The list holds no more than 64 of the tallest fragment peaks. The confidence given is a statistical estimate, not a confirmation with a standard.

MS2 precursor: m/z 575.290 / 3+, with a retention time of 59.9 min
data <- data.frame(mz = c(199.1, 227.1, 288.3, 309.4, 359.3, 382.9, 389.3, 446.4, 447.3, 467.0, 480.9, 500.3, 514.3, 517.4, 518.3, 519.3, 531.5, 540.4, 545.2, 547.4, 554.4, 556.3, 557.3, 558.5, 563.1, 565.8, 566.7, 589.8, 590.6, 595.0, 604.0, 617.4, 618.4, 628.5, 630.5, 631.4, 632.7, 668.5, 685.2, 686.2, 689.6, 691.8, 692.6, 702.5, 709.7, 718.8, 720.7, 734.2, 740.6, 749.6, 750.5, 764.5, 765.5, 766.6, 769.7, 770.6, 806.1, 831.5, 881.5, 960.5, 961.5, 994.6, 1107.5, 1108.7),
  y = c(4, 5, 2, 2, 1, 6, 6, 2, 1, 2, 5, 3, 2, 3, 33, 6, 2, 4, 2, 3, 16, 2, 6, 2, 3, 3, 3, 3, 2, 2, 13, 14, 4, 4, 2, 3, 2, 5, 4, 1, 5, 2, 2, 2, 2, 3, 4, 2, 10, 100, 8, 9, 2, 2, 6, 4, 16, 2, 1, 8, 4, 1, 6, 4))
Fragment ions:
* 389.3 = y3 +TLR
* 518.3 = y4 +E
* 617.4 = y5 +V
* 764.5 = y6 +F
* 382.9 = y6 2+
* 691.8 = y11 2+
* 749.6 = y12 2+ +D
* 806.1 = y13 2+ +L
* 227.1 = b2 +IL
* 831.5 = b7
* 960.5 = b8 +E
* 480.9 = b8 2+
* 1107.5 = b9 +F
* 554.4 = b9 2+
* 604.0 = b10 2+ +V
* 668.5 = b11 2+ +E
* 718.8 = b12 2+ +T
* 500.3 = y4-H2O
* 740.6 = y12-H2O 2+
* 199.1 = a2
* 557.3 = a5
* 519.3 = y4 iso1
* 618.4 = y5 iso1
* 765.5 = y6 iso1
* 961.5 = b8 iso1
* 1108.7 = b9 iso1
Interpretation: ILDDKDMEFVETLR (confident)
Elemental formula: C75H122N18O26S
Explained intensity: 74%
Backbone bonds with an ion: 9 of 13
Order taken from the database: D4-M7, L13-R14

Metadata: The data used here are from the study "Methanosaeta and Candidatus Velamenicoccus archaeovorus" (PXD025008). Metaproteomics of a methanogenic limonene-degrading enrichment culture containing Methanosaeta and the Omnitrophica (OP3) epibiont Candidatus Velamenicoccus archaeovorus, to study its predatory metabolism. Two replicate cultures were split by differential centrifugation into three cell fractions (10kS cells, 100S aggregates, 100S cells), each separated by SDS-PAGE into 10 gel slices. Experimental condition: run type: fraction series; organism: Methanosaeta and Candidatus Velamenicoccus archaeovorus (enrichment culture); material: cells; medium: methanogenic medium with limonene as carbon source; fraction: gel slice 10. Enzyme: trypsin. The spectra come from LTQ Orbitrap Velos, and fragmentation was by CID. Fragment tolerance: 0.5 m/z.